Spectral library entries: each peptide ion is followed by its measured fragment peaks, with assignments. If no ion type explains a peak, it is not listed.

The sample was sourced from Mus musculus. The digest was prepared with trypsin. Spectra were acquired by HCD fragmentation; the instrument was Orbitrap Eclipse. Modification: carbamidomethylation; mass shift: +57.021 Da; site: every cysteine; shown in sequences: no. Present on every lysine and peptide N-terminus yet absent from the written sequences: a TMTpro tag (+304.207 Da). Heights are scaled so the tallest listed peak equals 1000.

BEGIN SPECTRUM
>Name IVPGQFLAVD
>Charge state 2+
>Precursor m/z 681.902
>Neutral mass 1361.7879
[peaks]
120.080 | 430 "imm(F)"
143.118 | 41 "internal AV-CO"
155.081 | 14 "internal PG"
171.113 | 39 "internal AV"
185.128 | 19 "internal LA"
233.113 | 41 "y2"
233.165 | 41 "internal FL-CO"
261.160 | 48 "internal FL"
283.140 | 316 "internal PGQ"
305.214 | 15 "tag ion"
332.197 | 20 "internal FLA"
390.303 | 33 "a1"
418.298 | 199 "b1"
430.208 | 49 "internal PGQF"
489.372 | 18 "a2"
517.366 | 1000 "b2"
671.440 | 121 "b4"
771.503 | 41 "a5"
799.497 | 840 "b5"
918.571 | 29 "a6"
929.540 | 13 "b6-NH3"
946.565 | 264 "b6"
1059.649 | 23 "b7"
1130.685 | 15 "b8"
END SPECTRUM
ID confidence: secure, 99%

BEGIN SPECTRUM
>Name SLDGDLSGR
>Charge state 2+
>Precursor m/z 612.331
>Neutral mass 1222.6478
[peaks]
158.092 | 136 "y1-NH3"
175.119 | 263 "y1"
215.114 | 88 "y2-NH3"
232.141 | 55 "y2"
302.146 | 106 "y3-NH3"
305.215 | 144 "tag ion"
319.173 | 72 "y3"
392.247 | 135 "b1"
415.230 | 52 "y4-NH3"
432.257 | 1000 "y4"
505.331 | 72 "b2"
603.325 | 55 "p-H2O++"
604.305 | 957 "y6"
620.358 | 208 "b3"
719.332 | 70 "y7"
792.406 | 478 "b5"
905.489 | 86 "b6"
END SPECTRUM
ID confidence: secure, 99%